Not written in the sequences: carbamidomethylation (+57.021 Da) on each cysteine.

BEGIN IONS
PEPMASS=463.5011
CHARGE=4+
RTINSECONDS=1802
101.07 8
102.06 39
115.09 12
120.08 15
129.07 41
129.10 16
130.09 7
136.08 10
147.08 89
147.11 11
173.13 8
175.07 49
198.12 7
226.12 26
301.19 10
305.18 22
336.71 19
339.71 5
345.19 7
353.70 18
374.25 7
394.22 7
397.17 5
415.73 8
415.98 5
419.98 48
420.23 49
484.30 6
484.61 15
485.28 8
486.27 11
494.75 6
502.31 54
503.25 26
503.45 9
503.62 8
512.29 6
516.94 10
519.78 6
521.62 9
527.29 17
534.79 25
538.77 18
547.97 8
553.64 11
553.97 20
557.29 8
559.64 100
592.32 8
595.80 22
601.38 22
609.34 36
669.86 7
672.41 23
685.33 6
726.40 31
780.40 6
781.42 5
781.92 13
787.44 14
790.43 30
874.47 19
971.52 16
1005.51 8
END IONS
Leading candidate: SSPQIRNPPSDAVQRAK
Match confidence: high
Other contenders: none found
Modifications: none | Formula: C77H131N27O26 | Matched intensity: 68% | Backbone bonds with an ion: 13 of 16 | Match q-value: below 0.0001 | Order not fixed by the main ion series: R6-N7, R15-A16
Fragment matches: 101.07 = imm Q; 129.10 = y1-H2O; 130.09 = y1-NH3; 147.08 = a2; 147.11 = y1; 175.07 = b2; 198.12 = int(PQ-CO); 226.12 = int(PQ); 301.19 = y5 2+; 336.71 = y6 2+; 374.25 = y3; 394.22 = y7 2+; 397.17 = int(PPSD); 419.98 = y15 4+; 420.23 = y15 4+ isotope; 484.30 = y4-H2O; 484.61 = y13 3+; 485.28 = y4-NH3; 486.27 = y9 2+; 502.31 = y4; 512.29 = int(QIRN); 527.29 = y14 3+; 534.79 = y10 2+; 559.64 = y15 3+; 601.38 = y5; 609.34 = int(PQIRN); 669.86 = y12 2+; 672.41 = y6; 726.40 = y13 2+; 781.92 = y14-NH3 2+; 787.44 = y7; 790.43 = y14 2+; 874.47 = y8; 971.52 = y9

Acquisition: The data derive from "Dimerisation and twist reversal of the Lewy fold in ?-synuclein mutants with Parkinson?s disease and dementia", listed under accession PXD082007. Taxon: Homo sapiens. Sample conditions: material: brain; extract: sarkosyl-insoluble fraction; clinical group: Parkinson's disease; method: label-free LC-MS/MS, Q Exactive Plus. Peptides were produced with trypsin as the protease. Which fragmentation method? HCD.